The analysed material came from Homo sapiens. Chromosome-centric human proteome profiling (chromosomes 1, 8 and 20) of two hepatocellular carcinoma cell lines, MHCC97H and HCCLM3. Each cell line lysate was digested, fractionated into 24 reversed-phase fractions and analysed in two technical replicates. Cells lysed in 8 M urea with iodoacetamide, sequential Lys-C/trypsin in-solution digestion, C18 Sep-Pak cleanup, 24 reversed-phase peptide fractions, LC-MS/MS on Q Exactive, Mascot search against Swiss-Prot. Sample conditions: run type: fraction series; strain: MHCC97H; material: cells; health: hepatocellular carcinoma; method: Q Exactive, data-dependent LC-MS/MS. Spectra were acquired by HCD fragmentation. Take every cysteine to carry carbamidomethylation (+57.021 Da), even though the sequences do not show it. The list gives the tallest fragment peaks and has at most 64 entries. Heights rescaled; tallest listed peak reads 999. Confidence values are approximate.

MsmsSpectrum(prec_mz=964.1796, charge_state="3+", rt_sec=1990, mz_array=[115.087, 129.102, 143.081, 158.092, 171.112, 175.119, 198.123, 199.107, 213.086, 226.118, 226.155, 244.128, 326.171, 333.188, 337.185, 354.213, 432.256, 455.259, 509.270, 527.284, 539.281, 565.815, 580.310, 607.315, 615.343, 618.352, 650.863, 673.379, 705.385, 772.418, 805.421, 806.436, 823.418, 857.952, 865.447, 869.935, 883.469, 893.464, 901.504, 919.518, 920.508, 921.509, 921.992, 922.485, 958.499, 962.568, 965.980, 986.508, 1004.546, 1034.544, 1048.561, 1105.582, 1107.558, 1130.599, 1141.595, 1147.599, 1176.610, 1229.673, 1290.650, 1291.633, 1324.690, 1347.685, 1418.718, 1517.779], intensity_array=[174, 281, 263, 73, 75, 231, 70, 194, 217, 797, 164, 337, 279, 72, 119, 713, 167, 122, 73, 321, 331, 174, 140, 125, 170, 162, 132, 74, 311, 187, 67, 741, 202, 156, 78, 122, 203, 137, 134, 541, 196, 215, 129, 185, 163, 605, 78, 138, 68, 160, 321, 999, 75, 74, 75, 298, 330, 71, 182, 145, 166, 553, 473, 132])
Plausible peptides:
* AATPQKPEPKPDIVAGNAGEITSSVVASR (prob. 99%)
Modifications: none
Formula: C124H208N36O43
Bonds covered: 19 of 28
Protein's organism: Homo sapiens
Measured neutral mass: 2889.517 Da
Matched peaks:
* 175.12 = y1
* 333.19 = y3
* 432.26 = y4
* 618.35 = y6
* 705.39 = y7
* 806.44 = y8
* 919.52 = y9
* 1105.58 = y11
* 1176.61 = y12
* 1290.65 = y13
* 1347.69 = y14
* 1418.72 = y15
* 1517.78 = y16
* 1034.54 = y21++
* 1147.60 = y23++
* 143.08 = b2
* 244.13 = b3
* 823.42 = b8
* 1048.56 = b10
* 772.42 = b15++
* 857.95 = b17++
* 893.46 = b18++
* 921.99 = b19++
* 986.51 = b20++
* 158.09 = y1-NH3
* 901.50 = y9-H2O
* 226.12 = b3-H2O
* 580.31 = b6-NH3
* 805.42 = b8-H2O
* 115.09 = a2
* 958.50 = precursor-NH3+++
* 171.11 = int(VA)
* 199.11 = int(TP)
* 213.09 = int(PD)
* 226.16 = int(KP)
* 326.17 = int(PDI)
* 354.21 = int(PQK)
* 455.26 = int(TPQK)